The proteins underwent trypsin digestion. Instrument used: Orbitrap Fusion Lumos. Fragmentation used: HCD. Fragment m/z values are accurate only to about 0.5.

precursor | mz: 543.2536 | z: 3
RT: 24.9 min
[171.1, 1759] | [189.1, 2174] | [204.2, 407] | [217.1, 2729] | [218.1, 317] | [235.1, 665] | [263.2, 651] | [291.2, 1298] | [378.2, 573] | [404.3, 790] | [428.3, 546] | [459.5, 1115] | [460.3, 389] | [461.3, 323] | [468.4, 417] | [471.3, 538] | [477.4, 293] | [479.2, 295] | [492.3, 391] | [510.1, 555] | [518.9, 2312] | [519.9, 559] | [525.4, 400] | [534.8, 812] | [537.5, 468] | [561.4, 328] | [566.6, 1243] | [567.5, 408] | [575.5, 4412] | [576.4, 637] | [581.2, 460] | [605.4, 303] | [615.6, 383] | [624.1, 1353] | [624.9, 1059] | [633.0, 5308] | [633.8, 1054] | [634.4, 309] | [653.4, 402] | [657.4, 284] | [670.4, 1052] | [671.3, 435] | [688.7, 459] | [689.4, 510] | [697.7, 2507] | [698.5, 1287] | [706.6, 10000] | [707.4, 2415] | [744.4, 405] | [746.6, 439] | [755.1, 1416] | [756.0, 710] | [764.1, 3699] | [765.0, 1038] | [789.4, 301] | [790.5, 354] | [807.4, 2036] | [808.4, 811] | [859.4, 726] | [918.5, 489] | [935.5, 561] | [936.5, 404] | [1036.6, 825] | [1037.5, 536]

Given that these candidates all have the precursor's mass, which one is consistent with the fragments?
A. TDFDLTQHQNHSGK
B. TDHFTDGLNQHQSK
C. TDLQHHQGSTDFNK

A = TDFDLTQHQNHSGK. The counts of b and y ions that match are 16 for A, 5 for B and 6 for C.

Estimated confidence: almost certain
Assignments: 706.6 (y12++); 633.0 (y11++); 575.5 (y10++); 764.1 (y13++); 217.1 (b2+); 518.9 (y9++); 189.1 (a2+); 807.4 (y7+); 755.1 (y13-H2O++); 291.2 (y3+); 566.6 (y10-H2O++); 459.5 (y8-H2O++); 670.4 (y6+); 1036.6 (y9+); 534.8 (b9-H2O++); 808.4 (y7+ M+1); 404.3 (y7++); 935.5 (y8+); 428.3 (y4+); 1037.5 (y9+ M+1); 918.5 (y8-NH3+); 671.3 (y6+ M+1); 468.4 (y8++); 204.2 (y2+); 936.5 (y8+ M+1); 789.4 (y7-H2O+); 479.2 (b4+)